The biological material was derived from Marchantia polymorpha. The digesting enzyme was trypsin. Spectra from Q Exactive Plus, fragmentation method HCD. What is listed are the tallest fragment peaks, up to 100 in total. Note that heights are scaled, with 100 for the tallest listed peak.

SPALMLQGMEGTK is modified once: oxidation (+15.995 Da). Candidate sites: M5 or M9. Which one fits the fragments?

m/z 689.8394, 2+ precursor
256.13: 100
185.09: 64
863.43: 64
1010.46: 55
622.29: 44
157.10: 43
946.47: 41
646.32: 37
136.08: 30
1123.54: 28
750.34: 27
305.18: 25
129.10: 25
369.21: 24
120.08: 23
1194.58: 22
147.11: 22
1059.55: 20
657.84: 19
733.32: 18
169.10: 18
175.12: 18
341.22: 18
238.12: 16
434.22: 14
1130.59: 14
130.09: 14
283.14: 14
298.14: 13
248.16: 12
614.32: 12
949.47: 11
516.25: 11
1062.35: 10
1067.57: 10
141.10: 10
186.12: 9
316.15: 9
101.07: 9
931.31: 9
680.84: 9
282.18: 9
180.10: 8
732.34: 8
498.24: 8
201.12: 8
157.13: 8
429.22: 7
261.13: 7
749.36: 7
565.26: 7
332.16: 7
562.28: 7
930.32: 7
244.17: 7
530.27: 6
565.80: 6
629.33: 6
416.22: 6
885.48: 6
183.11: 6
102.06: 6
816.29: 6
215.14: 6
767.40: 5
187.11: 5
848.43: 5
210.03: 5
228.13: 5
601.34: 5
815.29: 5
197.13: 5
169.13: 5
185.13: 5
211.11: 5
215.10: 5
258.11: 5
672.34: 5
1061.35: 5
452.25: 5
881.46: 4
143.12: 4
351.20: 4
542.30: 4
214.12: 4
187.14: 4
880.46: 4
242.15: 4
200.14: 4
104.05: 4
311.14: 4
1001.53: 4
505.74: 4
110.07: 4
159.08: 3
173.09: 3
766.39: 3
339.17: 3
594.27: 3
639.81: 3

When tested against y6 at 622.29, y7 at 750.34 and y8 at 863.43, the placement at M5 holds and the placement at M9 does not. The peptide is SPALM(ox)LQGMEGTK; the site is M5.

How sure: confident
Ion assignments:
ion	m/z
imm. Q	101.07
imm. E	102.06
imm. M	104.05
y1-H2O	129.10
y1-NH3	130.09
PA-CO internal	141.10
y1	147.11
a2	157.10
AL-CO internal	157.13
GT internal	159.08
PA internal	169.10
b2	185.09
AL internal	185.13
a3	228.13
b3-H2O	238.12
LQ internal	242.15
y2	248.16
b3	256.13
LM(ox) internal	261.13
PAL internal	282.18
y3	305.18
ALM(ox) internal	332.16
a4	341.22
b4-H2O	351.20
b4	369.21
y4-H2O	416.22
PALM(ox) internal	429.22
y4	434.22
b5-CH4SO	452.25
b5-H2O	498.24
y9++	505.74
b5	516.25
PALM(ox)L internal	542.30
y10++	562.28
y5	565.26
a6	601.34
y12-CH4SO++	614.32
y6	622.29
b6	629.33
y12++	646.32
prec-CH4SO++	657.84
prec-H2O++	680.84
y7-H2O	732.34
y7-NH3	733.32
y7	750.34
y8	863.43
b9-CH4SO	881.46
y9-CH4SO	946.47
y9	1010.46
y10-CH4SO	1059.55
y10	1123.54
y11-CH4SO	1130.59
y11	1194.58